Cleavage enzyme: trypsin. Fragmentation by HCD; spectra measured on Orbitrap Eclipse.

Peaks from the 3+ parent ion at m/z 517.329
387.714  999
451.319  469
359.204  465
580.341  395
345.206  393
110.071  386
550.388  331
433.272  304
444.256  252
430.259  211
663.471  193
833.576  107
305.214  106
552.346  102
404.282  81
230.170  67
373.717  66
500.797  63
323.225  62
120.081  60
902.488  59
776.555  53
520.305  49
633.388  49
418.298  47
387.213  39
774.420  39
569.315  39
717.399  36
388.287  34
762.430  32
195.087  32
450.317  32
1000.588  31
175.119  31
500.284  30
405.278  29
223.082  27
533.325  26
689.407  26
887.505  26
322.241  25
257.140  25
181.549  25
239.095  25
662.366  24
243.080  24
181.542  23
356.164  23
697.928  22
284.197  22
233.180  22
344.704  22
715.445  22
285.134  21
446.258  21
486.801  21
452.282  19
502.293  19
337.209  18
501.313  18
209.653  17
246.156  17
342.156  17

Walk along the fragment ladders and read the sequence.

From precursor m/z 517.329 and charge 3+, the neutral mass comes to 1548.965 Da.

y series, C-terminal end first, starting from the mass of water plus a proton (19.018):
y1 451.319: +432.301 = K(+304.21)
y2 550.388: +99.069 = V
y3 663.471: +113.083 = L/I
y4 776.555: +113.084 = L/I
y5 833.576: +57.021 = G
Last y -> MH+ (whole peptide): 716.40 = an unread stretch

b series read N-terminus first; origin at a proton (1.007):
b1 433.272: +432.265 = Q with the terminal +304.21
b2 580.341: +147.069 = F
b3 717.399: +137.058 = H
b4 774.420: +57.021 = G
b5 887.505: +113.085 = L/I
b6 1000.588: +113.083 = L/I
Last b -> MH+ - H2O (whole peptide): 531.37 = maybe K(+304.21) + V; order not shown

The peptide comes out as [TMTpro]-QFHGLLVK[TMTpro], calculated mass 1548.964 Da. The steps do not tell L from I, so the letters chosen there are not shown by the ladders.

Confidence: 99%
Assignments:
| m/z | ion |
|---|---|
| 451.319 | y1 |
| 550.388 | y2 |
| 663.471 | y3 |
| 776.555 | y4 |
| 833.576 | y5 |
| 433.272 | b1 |
| 580.341 | b2 |
| 717.399 | b3 |
| 359.204 | b3++ |
| 774.420 | b4 |
| 387.714 | b4++ |
| 887.505 | b5 |
| 444.256 | b5++ |
| 1000.588 | b6 |
| 500.797 | b6++ |
| 405.278 | a1 |
| 552.346 | a2 |
| 689.407 | a3 |
| 195.087 | int. HG |
| 257.140 | int. FH-CO |
| 284.197 | int. GLL |
| 285.134 | int. FH |
| 342.156 | int. FHG |
| 110.071 | imm. H |
| 120.081 | imm. F |
| 305.214 | tag ion |